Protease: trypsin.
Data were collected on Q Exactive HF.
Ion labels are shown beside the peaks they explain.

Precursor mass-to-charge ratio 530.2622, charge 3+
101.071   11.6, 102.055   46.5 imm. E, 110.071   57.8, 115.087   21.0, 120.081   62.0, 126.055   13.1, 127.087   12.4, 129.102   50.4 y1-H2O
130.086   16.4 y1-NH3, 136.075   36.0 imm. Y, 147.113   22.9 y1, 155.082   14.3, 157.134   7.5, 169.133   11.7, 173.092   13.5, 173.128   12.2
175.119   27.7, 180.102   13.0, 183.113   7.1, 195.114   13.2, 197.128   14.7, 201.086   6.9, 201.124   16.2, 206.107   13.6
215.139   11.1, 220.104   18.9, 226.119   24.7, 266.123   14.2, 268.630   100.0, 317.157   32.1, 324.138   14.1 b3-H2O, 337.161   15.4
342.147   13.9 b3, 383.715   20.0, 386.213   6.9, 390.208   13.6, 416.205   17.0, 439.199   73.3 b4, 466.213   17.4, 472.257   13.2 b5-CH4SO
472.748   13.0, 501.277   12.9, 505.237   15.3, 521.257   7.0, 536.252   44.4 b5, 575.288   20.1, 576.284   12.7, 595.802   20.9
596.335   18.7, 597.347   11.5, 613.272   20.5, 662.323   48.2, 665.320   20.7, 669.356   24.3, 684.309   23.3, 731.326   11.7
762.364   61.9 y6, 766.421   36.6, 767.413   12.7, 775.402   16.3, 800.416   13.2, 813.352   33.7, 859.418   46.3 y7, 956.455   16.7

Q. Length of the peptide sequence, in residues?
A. The peptide has 14 residues.

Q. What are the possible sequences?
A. M[Oxidation]PPPPPPPPPEEYK - 99%

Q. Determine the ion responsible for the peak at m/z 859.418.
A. m/z 859.418 corresponds to y7, i.e. the last 7 residues (PPPEEYK), charge 1+.

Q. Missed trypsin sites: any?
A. Zero.